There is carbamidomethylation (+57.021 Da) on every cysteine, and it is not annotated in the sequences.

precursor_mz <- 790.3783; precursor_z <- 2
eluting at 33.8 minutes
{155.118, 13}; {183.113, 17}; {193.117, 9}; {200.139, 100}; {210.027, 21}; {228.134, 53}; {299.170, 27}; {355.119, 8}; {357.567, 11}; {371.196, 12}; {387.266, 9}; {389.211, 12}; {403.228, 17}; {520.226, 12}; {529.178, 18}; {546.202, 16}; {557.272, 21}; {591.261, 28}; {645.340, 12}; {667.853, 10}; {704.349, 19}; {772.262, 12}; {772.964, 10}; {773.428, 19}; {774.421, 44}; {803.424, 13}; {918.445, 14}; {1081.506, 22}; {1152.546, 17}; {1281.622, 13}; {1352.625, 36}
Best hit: NIAEAYDVLADEEK, firm
Elemental formula: C68H106N16O27; Precursor mass error: +0.5 ppm; Explained intensity: 53%; Neutral mass: 1578.742 Da
Identified fragments:
  200.139 a2
  228.134 b2
  1352.625 y12
  591.261 y5
  299.170 b3
  1081.506 y9
  704.349 y6
  1152.546 y10
  918.445 y8
  803.424 y7
  520.226 y4

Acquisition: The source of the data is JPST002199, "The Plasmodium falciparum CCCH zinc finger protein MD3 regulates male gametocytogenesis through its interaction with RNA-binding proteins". Conditions of this sample: organism: Plasmodium falciparum. The digest was prepared with trypsin. Fragmentation was done with HCD.